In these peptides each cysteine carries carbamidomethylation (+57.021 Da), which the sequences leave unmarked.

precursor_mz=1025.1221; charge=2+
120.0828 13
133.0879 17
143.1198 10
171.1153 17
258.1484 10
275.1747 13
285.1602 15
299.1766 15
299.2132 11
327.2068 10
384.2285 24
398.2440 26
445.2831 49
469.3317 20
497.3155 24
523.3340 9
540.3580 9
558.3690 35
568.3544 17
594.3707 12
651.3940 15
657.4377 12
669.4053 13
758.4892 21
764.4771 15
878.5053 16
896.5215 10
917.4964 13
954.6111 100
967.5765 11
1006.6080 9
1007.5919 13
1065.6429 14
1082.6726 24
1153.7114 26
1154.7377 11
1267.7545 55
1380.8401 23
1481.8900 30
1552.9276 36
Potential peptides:
- AVVGGIATLNAQPVTVIGIQK (confidence 99%)
Elemental formula: C92H161N25O27; Mass error: +14.8 ppm; Bonds covered: 15 of 20; Species: Carnobacterium maltaromaticum; Order not shown by the fragments: A1-V2, V3-G4, P13-V14, G18-I19, Q20-K21
Annotated peaks: [(143.1198, "a2+"), (171.1153, "b2+"), (258.1484, "y2-NH3+"), (275.1747, "y2+"), (299.1766, "LNA internal"), (299.2132, "a4+"), (327.2068, "b4+"), (384.2285, "b5+"), (445.2831, "y4+"), (497.3155, "b6+"), (540.3580, "a7+"), (558.3690, "y5+"), (568.3544, "b7+"), (651.3940, "b8-H2O+"), (657.4377, "y6+"), (669.4053, "b8+"), (758.4892, "y7+"), (764.4771, "b9-H2O+"), (954.6111, "y9+"), (967.5765, "b11+"), (1065.6429, "y10-NH3+"), (1082.6726, "y10+"), (1153.7114, "y11+"), (1267.7545, "y12+"), (1380.8401, "y13+"), (1481.8900, "y14+"), (1552.9276, "y15+")]

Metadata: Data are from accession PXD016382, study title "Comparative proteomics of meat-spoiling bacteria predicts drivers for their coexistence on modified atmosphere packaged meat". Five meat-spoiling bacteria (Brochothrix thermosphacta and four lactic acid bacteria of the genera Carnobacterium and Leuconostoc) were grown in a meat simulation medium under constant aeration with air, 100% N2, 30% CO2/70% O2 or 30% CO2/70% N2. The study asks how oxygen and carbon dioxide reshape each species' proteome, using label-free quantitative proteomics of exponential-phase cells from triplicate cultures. Digestion was done with trypsin. The instrument in this experiment was Q Exactive HF-X; ions were fragmented by HCD.